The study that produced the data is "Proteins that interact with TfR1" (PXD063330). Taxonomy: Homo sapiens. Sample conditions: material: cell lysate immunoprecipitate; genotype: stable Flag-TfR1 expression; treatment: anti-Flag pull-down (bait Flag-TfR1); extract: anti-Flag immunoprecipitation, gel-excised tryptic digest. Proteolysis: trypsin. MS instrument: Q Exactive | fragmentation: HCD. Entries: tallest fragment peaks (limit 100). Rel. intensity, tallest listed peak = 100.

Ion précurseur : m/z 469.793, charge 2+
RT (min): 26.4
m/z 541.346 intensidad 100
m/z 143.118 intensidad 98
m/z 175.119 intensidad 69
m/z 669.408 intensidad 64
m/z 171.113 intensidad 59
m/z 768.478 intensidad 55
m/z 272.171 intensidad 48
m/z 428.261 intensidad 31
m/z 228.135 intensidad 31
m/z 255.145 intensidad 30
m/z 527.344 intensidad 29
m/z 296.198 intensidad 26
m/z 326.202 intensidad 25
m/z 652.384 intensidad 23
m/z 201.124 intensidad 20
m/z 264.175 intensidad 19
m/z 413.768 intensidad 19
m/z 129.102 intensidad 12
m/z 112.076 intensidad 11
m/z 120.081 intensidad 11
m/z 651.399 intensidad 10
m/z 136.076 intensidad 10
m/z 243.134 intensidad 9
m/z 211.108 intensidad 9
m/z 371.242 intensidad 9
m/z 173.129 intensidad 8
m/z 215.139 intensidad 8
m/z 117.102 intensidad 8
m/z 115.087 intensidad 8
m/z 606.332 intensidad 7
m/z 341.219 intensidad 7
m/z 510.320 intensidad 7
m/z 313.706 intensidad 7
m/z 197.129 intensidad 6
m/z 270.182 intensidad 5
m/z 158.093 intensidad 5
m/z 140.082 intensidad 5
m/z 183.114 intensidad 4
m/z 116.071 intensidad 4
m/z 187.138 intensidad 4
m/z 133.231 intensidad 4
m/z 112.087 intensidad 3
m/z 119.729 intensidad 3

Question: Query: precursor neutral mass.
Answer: 937.571 Da, from (m/z − 1.00728) × 2.

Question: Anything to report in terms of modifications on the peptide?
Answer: The answer is yes: formylation on K6.

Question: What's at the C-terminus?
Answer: Arginine, symbol R.

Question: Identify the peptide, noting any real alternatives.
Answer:
  AVVQLK[Formyl]PR - 0.90

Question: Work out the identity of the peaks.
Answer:
112.087: imm R-17
143.118: a2
158.093: y1-17
171.113: b2
175.119: y1
228.135: int. VQ
255.145: y2-17
270.182: b3
272.171: y2
341.219: int. VQL
428.261: y3
541.346: y4
652.384: y5-17
669.408: y5
768.478: y6

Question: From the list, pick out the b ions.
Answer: b2 and b3.